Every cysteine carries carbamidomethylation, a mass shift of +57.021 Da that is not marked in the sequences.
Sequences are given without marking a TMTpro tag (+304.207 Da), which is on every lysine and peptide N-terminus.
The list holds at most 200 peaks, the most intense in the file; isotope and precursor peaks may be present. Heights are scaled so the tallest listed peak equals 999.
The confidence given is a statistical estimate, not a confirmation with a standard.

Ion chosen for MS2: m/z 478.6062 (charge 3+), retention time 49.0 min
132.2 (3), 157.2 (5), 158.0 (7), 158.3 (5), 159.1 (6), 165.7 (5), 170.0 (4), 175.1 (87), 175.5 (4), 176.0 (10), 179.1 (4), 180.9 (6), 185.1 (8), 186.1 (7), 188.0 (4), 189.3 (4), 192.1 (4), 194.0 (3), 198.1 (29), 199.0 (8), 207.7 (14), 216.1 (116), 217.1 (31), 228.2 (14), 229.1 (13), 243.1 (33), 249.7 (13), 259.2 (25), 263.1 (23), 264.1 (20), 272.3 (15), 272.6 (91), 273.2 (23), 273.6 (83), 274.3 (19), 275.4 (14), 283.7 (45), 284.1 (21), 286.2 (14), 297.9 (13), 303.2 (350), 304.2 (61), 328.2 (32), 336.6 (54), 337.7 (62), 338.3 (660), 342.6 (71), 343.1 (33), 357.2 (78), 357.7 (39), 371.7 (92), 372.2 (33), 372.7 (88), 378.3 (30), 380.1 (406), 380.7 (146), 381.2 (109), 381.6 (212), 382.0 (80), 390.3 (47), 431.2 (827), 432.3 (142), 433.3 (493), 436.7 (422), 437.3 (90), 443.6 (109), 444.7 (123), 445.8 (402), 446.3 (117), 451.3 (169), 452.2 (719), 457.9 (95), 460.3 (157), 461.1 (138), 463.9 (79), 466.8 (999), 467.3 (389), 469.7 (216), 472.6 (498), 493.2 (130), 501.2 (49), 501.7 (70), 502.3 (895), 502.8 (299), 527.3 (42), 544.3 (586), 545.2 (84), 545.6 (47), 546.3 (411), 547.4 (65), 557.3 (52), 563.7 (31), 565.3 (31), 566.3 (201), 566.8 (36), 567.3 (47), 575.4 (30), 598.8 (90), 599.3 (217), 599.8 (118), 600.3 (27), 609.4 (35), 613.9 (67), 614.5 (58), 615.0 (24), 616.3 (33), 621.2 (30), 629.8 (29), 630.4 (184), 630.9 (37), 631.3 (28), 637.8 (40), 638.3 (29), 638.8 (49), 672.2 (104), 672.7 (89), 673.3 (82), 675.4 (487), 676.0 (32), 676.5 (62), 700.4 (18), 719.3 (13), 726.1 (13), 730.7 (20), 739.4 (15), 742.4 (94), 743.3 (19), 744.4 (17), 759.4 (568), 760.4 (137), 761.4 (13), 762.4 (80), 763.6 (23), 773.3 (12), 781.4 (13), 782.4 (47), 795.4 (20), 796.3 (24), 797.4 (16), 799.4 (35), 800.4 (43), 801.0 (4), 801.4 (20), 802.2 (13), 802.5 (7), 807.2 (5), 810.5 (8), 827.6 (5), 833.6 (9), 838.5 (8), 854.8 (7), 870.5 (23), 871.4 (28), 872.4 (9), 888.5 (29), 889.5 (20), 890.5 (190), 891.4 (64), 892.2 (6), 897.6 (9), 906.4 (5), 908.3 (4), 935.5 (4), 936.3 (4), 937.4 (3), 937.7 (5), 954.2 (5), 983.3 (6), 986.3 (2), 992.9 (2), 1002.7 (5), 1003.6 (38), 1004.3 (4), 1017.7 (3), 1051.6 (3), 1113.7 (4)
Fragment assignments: y1 at 175.1, y3++ at 216.1, y4++ at 272.6, y2 at 303.2, y6++ at 380.1, b4++ at 381.6, y3 at 431.2, y3 M+1 at 432.3, b1 at 433.3, b5-H2O++ at 436.7, y7++ at 444.7, b5++ at 445.8, precursor-H2O+++ at 472.6, b6++ at 502.3, y4 at 544.3, y4 M+1 at 545.2, b2 at 546.3, b2 M+1 at 547.4, b7++ at 566.3, b8++ at 630.4, y5 at 672.2, b3 at 675.4, y6-NH3 at 742.4, y6-NH3 M+1 at 743.3, y6 at 759.4, y6 M+1 at 760.4, b4 at 762.4, y7-H2O at 870.5, y7 at 888.5, y7 M+1 at 889.5, b5 at 890.5, b5 M+1 at 891.4, b6 at 1003.6
Sequences that fit:
1. QIESQLQQR, probability 0.99
Modifications: only the fixed ones; Elemental formula: C54[13C]7H105N17[15N]2O20; Monoisotopic mass: 1432.7959 Da; Precursor mass error: +0.6 ppm; Matched intensity: 51%; Backbone bonds with an ion: 8 of 8; Source protein: Protein translocase subunit SecY (secY, A0ABY3WGJ3); Residues: 424-432; Neutral mass: 1432.797 Da

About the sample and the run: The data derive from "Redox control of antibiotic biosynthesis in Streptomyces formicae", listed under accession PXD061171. The sample material stems from Streptomyces formicae. Sample conditions: material: whole-cell biomass; medium: SFM agar; time: 5 days growth. Peptides were generated by digestion with trypsin. The fragmentation method was CID, and the measurements were made on Orbitrap Eclipse. The fragment scans are low resolution (about ±0.5 m/z).